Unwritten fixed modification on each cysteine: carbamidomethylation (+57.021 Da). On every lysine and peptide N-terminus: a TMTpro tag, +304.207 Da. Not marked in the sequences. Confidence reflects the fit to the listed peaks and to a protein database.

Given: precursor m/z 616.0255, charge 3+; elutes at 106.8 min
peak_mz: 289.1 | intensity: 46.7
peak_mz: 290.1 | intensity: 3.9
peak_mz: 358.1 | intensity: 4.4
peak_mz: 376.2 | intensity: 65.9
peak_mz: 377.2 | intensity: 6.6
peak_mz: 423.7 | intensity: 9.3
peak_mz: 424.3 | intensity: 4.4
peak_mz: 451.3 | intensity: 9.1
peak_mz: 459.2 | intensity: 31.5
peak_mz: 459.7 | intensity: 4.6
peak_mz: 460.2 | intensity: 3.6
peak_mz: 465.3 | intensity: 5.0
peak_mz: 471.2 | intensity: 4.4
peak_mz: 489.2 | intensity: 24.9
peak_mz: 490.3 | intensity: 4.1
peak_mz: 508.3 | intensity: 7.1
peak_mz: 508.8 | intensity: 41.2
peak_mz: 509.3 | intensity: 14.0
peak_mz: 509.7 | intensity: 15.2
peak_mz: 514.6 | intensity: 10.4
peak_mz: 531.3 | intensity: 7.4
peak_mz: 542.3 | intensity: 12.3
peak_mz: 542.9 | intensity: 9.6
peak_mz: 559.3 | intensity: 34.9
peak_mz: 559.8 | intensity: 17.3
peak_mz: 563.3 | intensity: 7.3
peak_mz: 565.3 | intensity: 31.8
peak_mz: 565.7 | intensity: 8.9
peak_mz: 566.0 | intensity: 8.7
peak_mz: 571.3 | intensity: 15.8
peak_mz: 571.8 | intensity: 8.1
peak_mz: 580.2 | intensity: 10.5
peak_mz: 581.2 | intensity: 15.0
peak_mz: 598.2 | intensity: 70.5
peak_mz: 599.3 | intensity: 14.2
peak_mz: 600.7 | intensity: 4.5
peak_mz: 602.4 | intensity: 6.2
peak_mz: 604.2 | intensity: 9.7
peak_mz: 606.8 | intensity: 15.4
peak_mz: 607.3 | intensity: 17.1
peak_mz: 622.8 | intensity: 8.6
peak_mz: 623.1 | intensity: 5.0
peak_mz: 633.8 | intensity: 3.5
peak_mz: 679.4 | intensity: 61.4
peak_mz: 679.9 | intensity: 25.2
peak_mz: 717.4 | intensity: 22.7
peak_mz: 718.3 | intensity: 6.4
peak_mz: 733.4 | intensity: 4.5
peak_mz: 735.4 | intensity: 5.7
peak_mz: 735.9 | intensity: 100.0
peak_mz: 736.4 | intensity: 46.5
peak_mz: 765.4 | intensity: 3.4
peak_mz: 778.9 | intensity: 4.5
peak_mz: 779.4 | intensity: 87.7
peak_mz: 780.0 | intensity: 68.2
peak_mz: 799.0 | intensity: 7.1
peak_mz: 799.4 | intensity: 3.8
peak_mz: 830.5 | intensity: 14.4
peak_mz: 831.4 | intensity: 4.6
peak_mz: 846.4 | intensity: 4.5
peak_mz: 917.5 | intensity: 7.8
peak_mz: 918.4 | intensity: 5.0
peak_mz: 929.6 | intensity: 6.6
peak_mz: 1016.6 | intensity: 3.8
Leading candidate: LAEDIAVLDLLSGGR
Estimated probability: 0.99
Chemical formula: C75[13C]7H141N19[15N]2O26
Theoretical neutral mass: 1845.0532 Da
Error: +0.8 ppm
Cleavages seen: 9 of 14
From protein: Luciferase-like domain-containing protein (KY5_5762c, A0A291QG57)
Residues: 89-103
Taxon: Streptomyces formicae
Precursor neutral mass: 1845.055 Da
Assigned peaks: 289.1 [y3], 376.2 [y4], 489.2 [y5], 602.4 [y6], 717.4 [y7], 830.5 [y8], 929.6 [y9], 465.3 [y9 2+], 733.4 [b4], 846.4 [b5], 423.7 [b5 2+], 917.5 [b6], 459.2 [b6 2+], 1016.6 [b7], 508.8 [b7 2+], 565.3 [b8 2+], 622.8 [b9 2+], 735.9 [b11 2+], 779.4 [b12 2+], 358.1 [y4-H2O], 799.0 [b13-H2O 2+], 679.4 [y13 2+ or b10 2+], 377.2 [y4 M+1], 490.3 [y5 M+1], 718.3 [y7 M+1], 831.4 [y8 M+1], 918.4 [b6 M+1]

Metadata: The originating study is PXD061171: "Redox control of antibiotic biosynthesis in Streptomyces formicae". This one is from Streptomyces formicae. Digested with trypsin. Which instrument and fragmentation? Orbitrap Eclipse and CID. Fragment m/z values are accurate only to about 0.5.